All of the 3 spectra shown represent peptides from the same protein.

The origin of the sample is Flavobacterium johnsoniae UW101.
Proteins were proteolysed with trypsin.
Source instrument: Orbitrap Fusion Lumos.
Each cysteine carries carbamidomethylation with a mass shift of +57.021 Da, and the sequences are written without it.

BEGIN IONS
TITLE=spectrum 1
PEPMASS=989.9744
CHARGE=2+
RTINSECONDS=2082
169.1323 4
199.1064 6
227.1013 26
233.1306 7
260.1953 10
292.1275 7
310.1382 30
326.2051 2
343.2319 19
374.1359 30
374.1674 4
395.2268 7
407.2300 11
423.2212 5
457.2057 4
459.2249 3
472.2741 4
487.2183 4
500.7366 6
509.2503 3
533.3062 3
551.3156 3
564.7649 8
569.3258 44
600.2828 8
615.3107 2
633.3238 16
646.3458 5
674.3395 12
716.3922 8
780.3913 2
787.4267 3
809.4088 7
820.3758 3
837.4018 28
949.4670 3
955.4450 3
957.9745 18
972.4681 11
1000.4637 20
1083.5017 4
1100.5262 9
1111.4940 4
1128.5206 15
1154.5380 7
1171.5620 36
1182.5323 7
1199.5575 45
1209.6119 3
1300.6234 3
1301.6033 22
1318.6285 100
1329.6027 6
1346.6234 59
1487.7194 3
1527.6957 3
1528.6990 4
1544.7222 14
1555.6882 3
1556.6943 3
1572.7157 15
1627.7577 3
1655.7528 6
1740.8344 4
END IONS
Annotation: {"260.1953": "y2", "407.2300": "y3", "633.3238": "y5", "780.3913": "y6", "674.3395": "b5", "837.4018": "b6", "1000.4637": "b7", "500.7366": "b7++", "1128.5206": "b8", "564.7649": "b8++", "1199.5575": "b9", "600.2828": "b9++", "1346.6234": "b10", "1572.7157": "b12", "343.2319": "y3-CH4SO", "472.2741": "y4-CH4SO", "569.3258": "y5-CH4SO", "615.3107": "y5-H2O", "716.3922": "y6-CH4SO", "787.4267": "y7-CH4SO", "820.3758": "b6-NH3", "1111.4940": "b8-NH3", "1182.5323": "b9-NH3", "1329.6027": "b10-NH3", "1555.6882": "b12-NH3", "1655.7528": "b13-CH4SO", "646.3458": "a5", "809.4088": "a6", "972.4681": "a7", "1100.5262": "a8", "1171.5620": "a9", "1318.6285": "a10", "1544.7222": "a12", "957.9745": "precursor-CH4SO++", "374.1359": "internal PEM(+15.99)", "374.1674": "internal FPE", "487.2183": "internal PEM(+15.99)I", "1556.6943": "b12-NH3 M+1"}
Proposed sequence: RPCFIYYQAFPEM(+15.99)IK, probability 0.99

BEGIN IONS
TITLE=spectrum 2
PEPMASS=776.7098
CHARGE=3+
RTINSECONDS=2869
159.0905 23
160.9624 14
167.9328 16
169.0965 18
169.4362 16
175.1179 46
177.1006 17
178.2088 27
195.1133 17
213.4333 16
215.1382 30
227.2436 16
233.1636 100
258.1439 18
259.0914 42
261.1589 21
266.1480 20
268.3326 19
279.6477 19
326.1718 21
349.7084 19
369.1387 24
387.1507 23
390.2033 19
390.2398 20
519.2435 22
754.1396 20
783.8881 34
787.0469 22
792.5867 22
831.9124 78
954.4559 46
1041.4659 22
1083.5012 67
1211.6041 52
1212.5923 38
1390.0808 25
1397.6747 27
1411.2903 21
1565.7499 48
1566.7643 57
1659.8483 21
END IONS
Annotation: {"175.1179": "y1", "954.4559": "y7", "1083.5012": "y8", "1211.6041": "y9", "1397.6747": "y10", "1565.7499": "y12", "831.9124": "y13++", "261.1589": "b2", "390.2033": "b3", "519.2435": "b4", "233.1636": "a2", "169.0965": "internal PA", "195.1133": "internal PP", "258.1439": "internal KE", "259.0914": "internal EE", "266.1480": "internal PPA", "159.0905": "immonium W", "1566.7643": "y12 M+1"}
Proposed sequence: FLEEFPPAWKEFENLFER, probability 0.99

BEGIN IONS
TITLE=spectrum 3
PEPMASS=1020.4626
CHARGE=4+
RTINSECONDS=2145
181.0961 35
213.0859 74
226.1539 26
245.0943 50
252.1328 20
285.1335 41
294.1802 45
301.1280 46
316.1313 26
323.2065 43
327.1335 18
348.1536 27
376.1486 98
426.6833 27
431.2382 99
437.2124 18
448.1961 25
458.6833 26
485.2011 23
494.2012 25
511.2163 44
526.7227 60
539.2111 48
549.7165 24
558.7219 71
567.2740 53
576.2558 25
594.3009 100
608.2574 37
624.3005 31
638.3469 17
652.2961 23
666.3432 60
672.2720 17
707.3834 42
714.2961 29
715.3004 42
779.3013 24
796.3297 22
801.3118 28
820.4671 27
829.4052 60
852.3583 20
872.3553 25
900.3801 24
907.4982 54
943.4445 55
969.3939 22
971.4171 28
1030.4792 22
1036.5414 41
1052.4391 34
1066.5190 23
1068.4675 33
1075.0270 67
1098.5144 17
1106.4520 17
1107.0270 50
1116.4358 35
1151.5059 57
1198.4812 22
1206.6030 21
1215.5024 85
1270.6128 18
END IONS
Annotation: {"294.1802": "y2", "431.2382": "y3", "594.3009": "y4", "707.3834": "y5", "820.4671": "y6", "907.4982": "y7", "1036.5414": "y8", "1270.6128": "y10", "1107.0270": "y18++", "245.0943": "b2", "316.1313": "b3", "779.3013": "b7", "458.6833": "b8++", "494.2012": "b9++", "1116.4358": "b10", "558.7219": "b10++", "1215.5024": "b11", "608.2574": "b11++", "714.2961": "b13++", "1206.6030": "y10-CH4SO", "1075.0270": "y18-CH4SO++", "1098.5144": "y18-NH3++", "181.0961": "b2-CH4SO", "252.1328": "b3-CH4SO", "715.3004": "b7-CH4SO", "852.3583": "b8-CH4SO", "1052.4391": "b10-CH4SO", "549.7165": "b10-H2O++", "1151.5059": "b11-CH4SO", "1198.4812": "b11-NH3", "213.0859": "internal PD", "226.1539": "internal PK", "285.1335": "internal HF", "301.1280": "internal YH", "323.2065": "internal PPK", "327.1335": "internal YY", "376.1486": "internal PDY", "437.2124": "internal HAEV", "448.1961": "internal YHF", "539.2111": "internal PDYY", "567.2740": "internal PPKED", "652.2961": "internal PDYYL", "666.3432": "internal PPKEDV"}
Proposed sequence: M(+15.99)PAGNEYHAEVPDYYLPPKEDVYNSM(+15.99)ESLIYHFK, probability 0.98

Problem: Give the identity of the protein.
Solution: NADH-quinone oxidoreductase subunit D (nuoD, A5FKI7).

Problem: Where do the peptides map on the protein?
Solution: FLEEFPPAWKEFENLFER (195-212), MPAGNEYHAEVPDYYLPPKEDVYNSMESLIYHFK (299-332), RPCFIYYQAFPEMIK (375-389).

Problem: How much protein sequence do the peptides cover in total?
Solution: Coverage by residue: 67 of 412 (16%).